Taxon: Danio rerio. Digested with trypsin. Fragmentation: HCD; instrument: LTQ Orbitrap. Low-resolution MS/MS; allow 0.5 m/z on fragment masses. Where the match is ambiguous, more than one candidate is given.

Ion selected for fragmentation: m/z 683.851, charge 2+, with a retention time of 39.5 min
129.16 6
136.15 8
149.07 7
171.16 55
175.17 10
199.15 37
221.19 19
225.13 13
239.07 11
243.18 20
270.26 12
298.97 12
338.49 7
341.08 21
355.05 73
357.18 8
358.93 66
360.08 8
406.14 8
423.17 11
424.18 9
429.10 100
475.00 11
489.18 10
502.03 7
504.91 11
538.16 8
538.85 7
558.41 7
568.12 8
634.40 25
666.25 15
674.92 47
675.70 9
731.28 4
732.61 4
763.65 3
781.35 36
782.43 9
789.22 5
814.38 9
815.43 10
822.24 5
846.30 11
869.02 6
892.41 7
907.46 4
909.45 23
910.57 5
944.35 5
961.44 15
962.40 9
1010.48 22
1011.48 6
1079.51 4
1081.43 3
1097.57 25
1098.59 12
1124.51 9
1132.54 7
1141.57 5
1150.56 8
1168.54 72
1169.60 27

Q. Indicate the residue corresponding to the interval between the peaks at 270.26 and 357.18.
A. The spacing of 86.92 matches serine (S), whose residue mass is 87.03.

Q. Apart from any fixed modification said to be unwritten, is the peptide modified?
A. No, there is none to report.

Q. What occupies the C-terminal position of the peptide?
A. The residue is arginine (R).

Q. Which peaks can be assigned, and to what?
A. {"175.17": "y1 +R", "781.35": "y7", "909.45": "y8 +Q", "1010.48": "y9 +T", "1097.57": "y10 +S", "1168.54": "y11 +A", "199.15": "b2 +VV", "270.26": "b3 +A", "357.18": "b4 +S", "892.41": "y8-17", "1079.51": "y10-18", "1150.56": "y11-18", "171.16": "a2", "558.41": "a6", "634.40": "y6 or y12^2", "674.92": "p-18^2", "782.43": "y7 M+1", "910.57": "y8 M+1", "1011.48": "y9 M+1", "1098.59": "y10 M+1", "1169.60": "y11 M+1"}

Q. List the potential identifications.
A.
#1 VVASTQFEATSAR | almost certain

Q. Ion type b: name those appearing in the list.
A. b2, b3 and b4.

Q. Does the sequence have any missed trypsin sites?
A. None.

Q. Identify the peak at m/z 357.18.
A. That peak, m/z 357.18, is b4: the first 4 residues (VVAS), charge 1+.